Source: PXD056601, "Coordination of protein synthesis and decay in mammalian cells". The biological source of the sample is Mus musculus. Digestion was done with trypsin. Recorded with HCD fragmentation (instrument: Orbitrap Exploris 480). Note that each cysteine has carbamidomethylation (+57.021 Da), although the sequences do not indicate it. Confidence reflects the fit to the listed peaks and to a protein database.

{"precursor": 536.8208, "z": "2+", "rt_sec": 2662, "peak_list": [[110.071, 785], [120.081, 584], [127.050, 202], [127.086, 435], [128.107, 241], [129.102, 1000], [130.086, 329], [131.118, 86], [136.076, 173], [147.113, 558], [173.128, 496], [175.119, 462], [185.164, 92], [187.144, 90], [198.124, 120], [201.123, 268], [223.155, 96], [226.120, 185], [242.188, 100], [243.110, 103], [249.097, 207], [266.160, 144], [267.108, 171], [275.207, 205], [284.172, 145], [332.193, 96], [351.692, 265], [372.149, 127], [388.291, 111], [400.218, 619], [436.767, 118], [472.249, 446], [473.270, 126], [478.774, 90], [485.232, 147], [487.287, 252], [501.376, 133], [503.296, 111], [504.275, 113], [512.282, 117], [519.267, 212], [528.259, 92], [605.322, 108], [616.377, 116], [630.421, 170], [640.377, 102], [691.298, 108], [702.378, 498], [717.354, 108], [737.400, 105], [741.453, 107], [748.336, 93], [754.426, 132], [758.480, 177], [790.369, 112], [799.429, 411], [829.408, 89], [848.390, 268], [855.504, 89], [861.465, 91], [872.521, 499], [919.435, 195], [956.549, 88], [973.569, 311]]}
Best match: VTNQELLKK [firm, 99%]
Modified residues: none | Formula: C47H85N13O15 | Error: -1.6 ppm | Intensity explained: 37% | From protein: Transmembrane protein 214 (Tmem214, Q8BM55) | Residues: 445-453 | Residues the ladder does not order: none
Matched peaks: y1 = 147.113, y2 = 275.207, y3 = 388.291, y4 = 501.376, y5 = 630.421, y6 = 758.480, y7 = 872.521, y7^2 = 436.767, y8 = 973.569, y8^2 = 487.287, b2 = 201.123, y1-18 = 129.102, y1-17 = 130.086, y6-17 = 741.453, y7-17 = 855.504, y8-17 = 956.549, y8-17^2 = 478.774, a2 = 173.128, internal-NQE = 372.149, internal-NQEL = 485.232